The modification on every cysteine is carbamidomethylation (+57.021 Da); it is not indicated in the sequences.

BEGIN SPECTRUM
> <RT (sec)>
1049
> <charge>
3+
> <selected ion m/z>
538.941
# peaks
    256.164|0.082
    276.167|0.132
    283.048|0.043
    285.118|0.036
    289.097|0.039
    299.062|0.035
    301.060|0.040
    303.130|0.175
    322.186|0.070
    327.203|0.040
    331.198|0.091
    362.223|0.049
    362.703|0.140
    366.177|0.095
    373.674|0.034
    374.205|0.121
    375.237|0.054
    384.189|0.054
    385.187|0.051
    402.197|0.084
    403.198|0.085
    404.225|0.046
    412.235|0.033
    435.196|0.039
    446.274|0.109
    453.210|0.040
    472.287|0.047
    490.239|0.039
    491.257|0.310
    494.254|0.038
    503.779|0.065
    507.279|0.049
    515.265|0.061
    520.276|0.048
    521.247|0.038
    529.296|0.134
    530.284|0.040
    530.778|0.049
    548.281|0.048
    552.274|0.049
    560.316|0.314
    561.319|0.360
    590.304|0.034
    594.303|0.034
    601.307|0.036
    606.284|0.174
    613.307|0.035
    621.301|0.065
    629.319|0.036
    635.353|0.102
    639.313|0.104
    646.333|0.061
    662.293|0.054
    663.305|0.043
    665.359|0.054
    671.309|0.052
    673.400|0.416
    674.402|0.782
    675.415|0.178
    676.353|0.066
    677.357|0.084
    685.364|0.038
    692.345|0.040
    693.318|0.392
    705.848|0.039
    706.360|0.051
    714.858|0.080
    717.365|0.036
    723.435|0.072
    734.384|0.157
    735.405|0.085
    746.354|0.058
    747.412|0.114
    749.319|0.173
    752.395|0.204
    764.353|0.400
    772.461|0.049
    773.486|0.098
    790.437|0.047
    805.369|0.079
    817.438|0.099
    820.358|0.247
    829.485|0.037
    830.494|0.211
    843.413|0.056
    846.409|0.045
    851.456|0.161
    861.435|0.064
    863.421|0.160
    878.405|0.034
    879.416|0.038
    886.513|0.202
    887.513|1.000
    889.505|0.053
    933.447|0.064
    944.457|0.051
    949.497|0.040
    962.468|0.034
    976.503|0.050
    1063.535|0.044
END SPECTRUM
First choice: SVLDHSIVASDSQTR (very high)
Elemental formula: C66H111N21O26; Explained intensity: 25%; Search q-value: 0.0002; Organism: Myxococcus xanthus; Measured neutral mass: 1613.801 Da; Cleavage: one end was not made by the enzyme; Order taken from the database: S1-V2, L3-H5, T14-R15
Interpreted peaks:
- 276.167: y2
- 404.225: y3
- 491.257: y4
- 606.284: y5
- 693.318: y6
- 764.353: y7
- 863.421: y8
- 976.503: y9
- 1063.535: y10
- 714.858: y13++
- 552.274: b5
- 639.313: b6
- 752.395: b7
- 851.456: b8
- 373.674: y7-H2O++
- 705.848: y13-H2O++
- 621.301: b6-H2O
- 734.384: b7-H2O
- 366.177: LDH internal
- 453.210: LDHS internal

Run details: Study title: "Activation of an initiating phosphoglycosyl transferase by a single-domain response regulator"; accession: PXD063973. Material from Myxococcus xanthus DK 1622 was analysed. Recorded for this sample: strain: DK1622 background; material: cells. Protein digestion was performed with trypsin. The measurements used Orbitrap Exploris 480 as the mass spectrometer and HCD for fragmentation.